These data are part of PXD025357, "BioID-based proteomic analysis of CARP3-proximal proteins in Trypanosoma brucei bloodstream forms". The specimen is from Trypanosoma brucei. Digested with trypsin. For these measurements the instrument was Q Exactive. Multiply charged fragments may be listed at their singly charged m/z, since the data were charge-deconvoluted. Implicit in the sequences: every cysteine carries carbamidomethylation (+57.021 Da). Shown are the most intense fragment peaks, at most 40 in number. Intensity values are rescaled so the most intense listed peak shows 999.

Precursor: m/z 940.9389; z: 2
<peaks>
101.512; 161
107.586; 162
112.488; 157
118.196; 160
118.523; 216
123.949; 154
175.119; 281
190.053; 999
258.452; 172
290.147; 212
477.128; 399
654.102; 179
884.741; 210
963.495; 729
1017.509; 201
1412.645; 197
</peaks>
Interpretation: [Acetyl]-M[Oxidation]DGDLSQLGFLQEVDR
Reliability: probable, 90%
Lower-ranked matches: none close
PTMs: acetylation on the N-terminus and oxidation on M1
Theoretical neutral mass: 1879.8622 Da
Protein: Glucose-6-phosphate 1-dehydrogenase (Tb10.70.5200, Q38BZ6)
Location: 1-16
Protein's organism: Trypanosoma brucei
Neutral mass: 1879.863 Da
Order taken from the database: D2-D4, L5-L8, G9-V14
Labelled peaks: [(175.119, "y1"), (290.147, "y2"), (963.495, "y8"), (190.053, "b1"), (477.128, "b4")]